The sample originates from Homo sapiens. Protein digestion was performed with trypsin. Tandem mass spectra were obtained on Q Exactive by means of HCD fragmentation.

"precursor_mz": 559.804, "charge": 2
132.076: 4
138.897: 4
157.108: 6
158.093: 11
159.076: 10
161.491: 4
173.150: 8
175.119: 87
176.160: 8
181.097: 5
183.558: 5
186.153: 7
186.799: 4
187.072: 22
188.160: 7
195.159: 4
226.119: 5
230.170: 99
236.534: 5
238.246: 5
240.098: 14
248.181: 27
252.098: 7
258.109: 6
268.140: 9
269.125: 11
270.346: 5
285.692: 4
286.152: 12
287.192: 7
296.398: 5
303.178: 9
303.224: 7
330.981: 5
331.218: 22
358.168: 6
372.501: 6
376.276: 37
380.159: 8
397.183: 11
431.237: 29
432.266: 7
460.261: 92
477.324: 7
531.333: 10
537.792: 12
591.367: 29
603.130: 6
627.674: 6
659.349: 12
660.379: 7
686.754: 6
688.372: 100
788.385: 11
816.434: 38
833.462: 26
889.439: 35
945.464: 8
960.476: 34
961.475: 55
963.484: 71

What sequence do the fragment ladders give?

Precursor m/z 559.804 at 2+ works out to 1117.593 Da neutral mass.

y series, C-terminal residue first, counted from water plus a proton (19.018):
y1 175.119: +156.101 = R
y2 303.178: +128.059 = Q
y3 431.237: +128.059 = Q
y5 659.349: +228.112 = a gap that fits D + L/I, or E + V, or M + P (order open)
y6 788.385: +129.036 = E
Step from the last y ion to MH+: 330.22 = T with the terminal +229.16

Starting from a proton (1.007), the b series reads from the N-terminus:
b1 331.218: +330.211 = T with the terminal +229.16
b2 460.261: +129.043 = E
b4 688.372: +228.111 = a gap that fits D + L/I, or E + V, or M + P (order open)
b5 816.434: +128.062 = Q
Difference between MH+ less water and the last b ion: 284.16 = a gap that fits Q + R (order open)

Together the steps give [TMT6plex]-TE[228.111]QQR, with each open stretch written as its mass.

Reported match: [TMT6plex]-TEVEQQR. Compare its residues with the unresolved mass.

228.111: VE, 228.111 by calculation
The whole peptide comes to 1117.593 Da, against 1117.593 measured.

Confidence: 90%
Peak identities: 175.119 -> y1, 303.178 -> y2, 431.237 -> y3, 659.349 -> y5, 788.385 -> y6, 331.218 -> b1, 460.261 -> b2, 688.372 -> b4, 816.434 -> b5, 157.108 -> y1-H2O, 158.093 -> y1-NH3, 286.152 -> y2-NH3, 303.224 -> a1, 432.266 -> a2, 531.333 -> a3, 660.379 -> a4, 230.170 -> whole tag